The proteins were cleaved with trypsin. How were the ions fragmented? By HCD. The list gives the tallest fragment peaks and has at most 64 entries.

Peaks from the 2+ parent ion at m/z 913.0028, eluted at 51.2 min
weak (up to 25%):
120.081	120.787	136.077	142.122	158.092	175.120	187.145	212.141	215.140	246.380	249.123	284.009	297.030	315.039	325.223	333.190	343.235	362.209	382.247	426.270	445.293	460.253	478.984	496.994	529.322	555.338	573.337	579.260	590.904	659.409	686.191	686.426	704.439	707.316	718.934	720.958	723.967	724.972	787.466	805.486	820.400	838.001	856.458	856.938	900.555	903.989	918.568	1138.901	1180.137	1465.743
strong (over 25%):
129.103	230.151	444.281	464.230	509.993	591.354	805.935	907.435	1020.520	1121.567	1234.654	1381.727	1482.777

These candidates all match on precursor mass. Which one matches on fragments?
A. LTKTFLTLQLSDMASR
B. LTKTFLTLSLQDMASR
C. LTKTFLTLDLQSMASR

Result: B, LTKTFLTLSLQDMASR.

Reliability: 99%
Fragment assignments: 120.081 (F immonium) | 158.092 (y1-NH3) | 175.120 (y1) | 187.145 (a2) | 212.141 (internal-TK-H2O) | 215.140 (b2) | 230.151 (internal-TK) | 249.123 (internal-TF) | 325.223 (b3-H2O) | 333.190 (y3) | 343.235 (b3) | 362.209 (internal-TFL) | 426.270 (b4-H2O) | 444.281 (b4) | 464.230 (y4) | 573.337 (b5-H2O) | 579.260 (y5) | 591.354 (b5) | 686.426 (b6-H2O) | 704.439 (b6) | 707.316 (y6) | 787.466 (b7-H2O) | 805.486 (b7) | 805.935 (y14++) | 820.400 (y7) | 856.458 (y15++) | 900.555 (b8-H2O) | 903.989 (precursor-H2O++) | 907.435 (y8) | 918.568 (b8) | 1020.520 (y9) | 1121.567 (y10) | 1234.654 (y11) | 1381.727 (y12) | 1465.743 (y13-NH3) | 1482.777 (y13)